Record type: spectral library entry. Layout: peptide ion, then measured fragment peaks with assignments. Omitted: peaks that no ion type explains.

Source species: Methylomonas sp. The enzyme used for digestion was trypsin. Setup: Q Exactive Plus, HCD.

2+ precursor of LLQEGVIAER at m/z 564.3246
101.071		51 [immonium Q]
102.055		12 [immonium E]
158.092		10 [y1-NH3]
175.119		60 [y1]
199.181		100 [a2]
227.176		24 [b2]
230.113		11 [QE-CO internal]
242.150		15 [LQ internal]
258.109		14 [QE internal]
358.172		9 [y3-NH3]
375.199		35 [y3]
442.235		51 [y8-H2O++]
488.283		56 [y4]
587.353		12 [y5]
644.372		91 [y6]
773.415		83 [y7]
883.465		10 [y8-H2O]
884.450		33 [y8-NH3]
901.474		74 [y8]
1014.560		10 [y9]
Conf.: 99%

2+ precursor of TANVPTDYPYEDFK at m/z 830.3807
129.102		5 [y1-H2O]
145.097		24 [a2]
147.113		6 [y1]
171.113		5 [PT-CO internal]
173.092		49 [b2]
186.088		7 [AN internal]
186.124		41 [NV-CO internal]
199.108		5 [PT internal]
214.119		8 [NV internal]
233.128		7 [YP-CO internal]
259.140		9 [a3]
261.124		8 [YP internal]
287.135		100 [b3]
294.181		15 [y2]
314.134		16 [PTD internal]
358.208		23 [a4]
386.203		13 [b4]
390.166		10 [PYE internal]
409.209		9 [y3]
477.198		13 [PTDY internal]
505.193		27 [PYED internal]
538.250		9 [y4]
574.252		5 [PTDYP internal]
637.783		5 [y10++]
652.260		6 [PYEDF internal]
701.315		5 [y5]
780.358		5 [y6-H2O]
798.367		62 [y6]
961.431		25 [y7]
1076.458		8 [y8]
1177.501		8 [y9]
1256.551		5 [y10-H2O]
1274.558		50 [y10]
Conf.: 99%

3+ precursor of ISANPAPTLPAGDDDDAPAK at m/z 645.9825
129.102		70 [y1-H2O]
130.087		34 [y1-NH3]
147.113		54 [y1]
173.129		28 [a2]
201.123		32 [b2]
218.150		32 [y2]
315.203		100 [y3]
341.146		21 [PAGD internal]
386.243		42 [y4]
501.268		21 [y5]
536.229		45 [y11++]
537.269		20 [b6-NH3]
554.292		26 [b6]
734.383		23 [b8-H2O]
903.367		62 [y9]
974.406		49 [y10]
1071.459		55 [y11]
Conf.: 99%

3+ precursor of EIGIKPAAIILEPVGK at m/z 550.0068
102.056		6 [a1]
129.103		58 [y1-H2O]
147.113		7 [y1]
169.098		6 [PA internal]
169.134		17 [PV-CO internal]
186.124		11 [y2-H2O]
197.129		24 [PV internal]
199.181		18 [II-CO internal]
204.134		42 [y2]
215.139		47 [a2]
227.176		9 [II internal]
240.134		20 [PAA internal]
243.134		14 [b2]
254.150		8 [PVG internal]
303.202		9 [y3]
353.219		14 [PAAI internal]
368.230		34 [KPAA internal]
382.247		6 [y4-H2O]
395.230		6 [b4-H2O]
400.256		100 [y4]
511.289		25 [y5-H2O]
529.299		16 [y5]
642.382		36 [y6]
755.467		20 [y7]
762.452		10 [b8-H2O]
780.464		12 [b8]
875.539		7 [b9-H2O]
893.544		9 [b9]
1107.684		7 [y11]
Conf.: 99%